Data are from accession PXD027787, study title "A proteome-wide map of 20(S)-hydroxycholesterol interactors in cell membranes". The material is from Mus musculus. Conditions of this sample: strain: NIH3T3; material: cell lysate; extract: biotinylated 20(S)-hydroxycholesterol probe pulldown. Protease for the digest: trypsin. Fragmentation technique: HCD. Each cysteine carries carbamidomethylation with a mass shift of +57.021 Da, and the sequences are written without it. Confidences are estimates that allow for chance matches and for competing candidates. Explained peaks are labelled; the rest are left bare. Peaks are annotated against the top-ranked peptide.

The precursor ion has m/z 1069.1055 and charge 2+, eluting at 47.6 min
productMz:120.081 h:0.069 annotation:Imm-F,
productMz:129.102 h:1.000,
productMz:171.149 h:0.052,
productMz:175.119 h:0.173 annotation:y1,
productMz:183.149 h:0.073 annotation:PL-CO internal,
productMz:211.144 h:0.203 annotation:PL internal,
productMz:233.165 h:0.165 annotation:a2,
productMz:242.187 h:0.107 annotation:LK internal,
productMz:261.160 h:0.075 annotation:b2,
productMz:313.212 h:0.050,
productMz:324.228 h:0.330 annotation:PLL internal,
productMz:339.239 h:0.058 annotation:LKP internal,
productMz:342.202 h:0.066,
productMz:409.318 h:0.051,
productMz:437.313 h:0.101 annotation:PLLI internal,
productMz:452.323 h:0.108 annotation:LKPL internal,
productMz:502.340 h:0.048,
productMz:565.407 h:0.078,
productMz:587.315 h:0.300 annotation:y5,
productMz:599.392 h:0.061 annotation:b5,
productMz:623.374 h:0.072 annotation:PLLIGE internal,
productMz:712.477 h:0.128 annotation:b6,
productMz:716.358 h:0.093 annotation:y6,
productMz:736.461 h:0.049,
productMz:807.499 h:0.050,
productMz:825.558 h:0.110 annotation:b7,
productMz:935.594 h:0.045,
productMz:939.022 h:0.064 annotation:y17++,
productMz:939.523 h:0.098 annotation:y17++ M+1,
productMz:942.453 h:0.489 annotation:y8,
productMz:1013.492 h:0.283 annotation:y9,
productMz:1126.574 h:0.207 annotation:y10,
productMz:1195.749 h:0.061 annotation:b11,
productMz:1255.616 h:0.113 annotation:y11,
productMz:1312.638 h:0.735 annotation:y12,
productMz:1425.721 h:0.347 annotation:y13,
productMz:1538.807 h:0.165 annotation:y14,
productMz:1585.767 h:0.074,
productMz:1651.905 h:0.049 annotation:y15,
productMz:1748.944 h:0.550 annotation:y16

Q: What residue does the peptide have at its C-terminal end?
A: Arginine, written R.

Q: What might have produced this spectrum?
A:
1. FLKPLLIGELAPEEPSLDR (90%)

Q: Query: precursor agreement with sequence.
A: The m/z calculates to 1069.0988, so the error is +6.3 ppm.

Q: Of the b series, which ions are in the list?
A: b2, b5, b6, b7 and b11.

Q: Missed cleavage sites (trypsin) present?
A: The peptide contains none.

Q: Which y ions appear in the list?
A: y1, y5, y6, y8, y9, y10, y11, y12, y13, y14, y15, y16 and y17.